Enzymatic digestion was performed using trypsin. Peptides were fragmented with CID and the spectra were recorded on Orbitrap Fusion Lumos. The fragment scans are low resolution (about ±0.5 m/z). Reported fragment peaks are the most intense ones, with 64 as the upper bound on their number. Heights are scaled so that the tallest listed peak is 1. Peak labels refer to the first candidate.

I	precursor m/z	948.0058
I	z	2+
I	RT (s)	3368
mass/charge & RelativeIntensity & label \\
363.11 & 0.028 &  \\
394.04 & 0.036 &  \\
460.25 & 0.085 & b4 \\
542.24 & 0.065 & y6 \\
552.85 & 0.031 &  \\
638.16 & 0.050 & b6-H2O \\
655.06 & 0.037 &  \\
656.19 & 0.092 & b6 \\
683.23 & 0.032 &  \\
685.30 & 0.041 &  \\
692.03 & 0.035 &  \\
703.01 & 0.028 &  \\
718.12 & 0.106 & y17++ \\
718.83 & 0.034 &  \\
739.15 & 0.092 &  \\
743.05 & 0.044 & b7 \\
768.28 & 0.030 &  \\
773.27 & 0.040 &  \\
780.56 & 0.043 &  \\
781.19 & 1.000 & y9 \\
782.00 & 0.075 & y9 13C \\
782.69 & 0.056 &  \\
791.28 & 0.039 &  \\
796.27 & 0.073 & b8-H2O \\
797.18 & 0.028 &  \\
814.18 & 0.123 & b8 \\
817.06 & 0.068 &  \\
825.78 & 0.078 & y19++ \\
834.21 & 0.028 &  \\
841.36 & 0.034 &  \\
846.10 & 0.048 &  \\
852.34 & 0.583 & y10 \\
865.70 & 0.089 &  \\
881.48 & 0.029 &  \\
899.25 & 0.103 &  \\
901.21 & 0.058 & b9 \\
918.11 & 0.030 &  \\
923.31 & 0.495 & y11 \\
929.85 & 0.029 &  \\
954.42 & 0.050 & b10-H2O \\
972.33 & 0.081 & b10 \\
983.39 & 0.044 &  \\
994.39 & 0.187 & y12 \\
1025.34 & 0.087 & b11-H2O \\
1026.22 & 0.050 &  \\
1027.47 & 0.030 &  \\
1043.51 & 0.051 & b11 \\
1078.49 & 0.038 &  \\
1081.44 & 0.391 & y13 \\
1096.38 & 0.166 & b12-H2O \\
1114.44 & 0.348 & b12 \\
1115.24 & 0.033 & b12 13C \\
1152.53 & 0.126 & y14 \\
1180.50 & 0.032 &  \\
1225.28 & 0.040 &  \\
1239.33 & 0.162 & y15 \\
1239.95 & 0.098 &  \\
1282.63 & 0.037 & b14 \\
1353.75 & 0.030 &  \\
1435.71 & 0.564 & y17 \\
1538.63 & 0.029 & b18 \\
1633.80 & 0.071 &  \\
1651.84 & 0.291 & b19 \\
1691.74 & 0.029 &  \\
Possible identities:
#1 MLSQPVSASAAAPAAGGAIPK, 0.99
Theoretical neutral mass: 1893.9982 Da | Error: -0.6 ppm | Intensity explained: 78% | Cleavages seen: 13 of 20 | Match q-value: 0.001 | Observed mass: 1893.997 Da | Specificity: one end was not made by the enzyme | Order not fixed by the main ion series: M1-L2, S3-Q4, P5-V6, P13-A14, G16-A18, P20-K21